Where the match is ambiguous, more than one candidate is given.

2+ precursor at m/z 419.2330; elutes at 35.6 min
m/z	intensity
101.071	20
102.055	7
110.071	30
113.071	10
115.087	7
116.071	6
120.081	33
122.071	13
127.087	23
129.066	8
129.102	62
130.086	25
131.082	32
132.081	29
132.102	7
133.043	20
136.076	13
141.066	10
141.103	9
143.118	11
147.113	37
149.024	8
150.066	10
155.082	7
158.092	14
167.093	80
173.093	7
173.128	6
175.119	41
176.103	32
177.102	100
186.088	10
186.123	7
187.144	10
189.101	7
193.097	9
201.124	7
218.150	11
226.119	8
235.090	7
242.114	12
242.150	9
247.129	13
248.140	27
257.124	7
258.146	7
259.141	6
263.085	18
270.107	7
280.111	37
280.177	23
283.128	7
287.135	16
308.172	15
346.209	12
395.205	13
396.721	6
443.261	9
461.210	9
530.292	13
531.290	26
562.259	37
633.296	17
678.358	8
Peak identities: y(1) (147.11), y(2) (218.15), y(3) (346.21), y(4) (443.26), y(5) (530.29), b(2) (308.17), b(3) (395.21), y(1)-H2O (129.10), y(1)-NH3 (130.09), y(2)-NH3 (201.12), a(1) (167.09), a(2) (280.18), Imm-Q (101.07), Imm-H (110.07)
Candidate: (+57.02)-HISPQAK [tentative] or H(+57.02)ISPQAK [doubtful]
The site of the modification is ambiguous.

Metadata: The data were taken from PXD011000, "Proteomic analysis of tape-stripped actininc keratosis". The analysed material came from Homo sapiens. Conditions of this sample: material: skin stratum corneum (tape strip); clinical group: actinic keratosis lesion. Digested with trypsin. Acquired on Q Exactive with HCD.